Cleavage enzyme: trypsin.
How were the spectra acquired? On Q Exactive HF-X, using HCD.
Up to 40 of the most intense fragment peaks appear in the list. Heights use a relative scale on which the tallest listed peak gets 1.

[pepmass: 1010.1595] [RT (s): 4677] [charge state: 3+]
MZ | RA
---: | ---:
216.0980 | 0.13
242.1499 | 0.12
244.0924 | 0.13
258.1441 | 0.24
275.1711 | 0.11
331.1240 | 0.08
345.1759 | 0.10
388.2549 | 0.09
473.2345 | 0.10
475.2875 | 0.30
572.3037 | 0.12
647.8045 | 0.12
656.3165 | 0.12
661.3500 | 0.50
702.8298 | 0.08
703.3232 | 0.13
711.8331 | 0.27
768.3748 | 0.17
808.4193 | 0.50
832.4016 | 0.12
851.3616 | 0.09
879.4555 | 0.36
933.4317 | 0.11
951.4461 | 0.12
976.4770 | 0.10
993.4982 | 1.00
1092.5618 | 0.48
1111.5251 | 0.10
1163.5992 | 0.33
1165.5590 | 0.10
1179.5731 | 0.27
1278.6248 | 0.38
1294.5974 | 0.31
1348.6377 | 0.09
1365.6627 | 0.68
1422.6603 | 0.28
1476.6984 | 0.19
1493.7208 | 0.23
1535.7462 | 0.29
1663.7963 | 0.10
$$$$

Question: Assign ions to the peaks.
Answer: 275.1711 y2 +QK, 388.2549 y3 +L, 475.2875 y4 +S, 661.3500 y6 +GE, 808.4193 y7 +F, 879.4555 y8 +A, 993.4982 y9 +N, 1092.5618 y10 +V, 1163.5992 y11 +A, 1278.6248 y12 +D, 1365.6627 y13 +S, 1493.7208 y14 +Q, 258.1441 b3 +SGL, 345.1759 b4 +S, 473.2345 b5 +Q, 572.3037 b6 +V, 1179.5731 b11, 1294.5974 b12 +D, 647.8045 b12(2+), 1422.6603 b13 +Q, 711.8331 b13(2+), 1535.7462 b14 +L, 768.3748 b14(2+), 1663.7963 b15 +Q, 832.4016 b15(2+), 933.4317 b17(2+) +SD, 976.4770 y9-NH3, 1348.6377 y13-NH3, 1476.6984 y14-NH3, 702.8298 b13-H2O(2+), 703.3232 b13-NH3(2+), 216.0980 int(SQ), 242.1499 int(QL), 244.0924 int(DQ), 331.1240 int(QSD)

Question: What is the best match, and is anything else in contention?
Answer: SGLSQVNQHDIDQLQSDAVNAFGESLQK
Match probability: 0.99
Runners-up: none found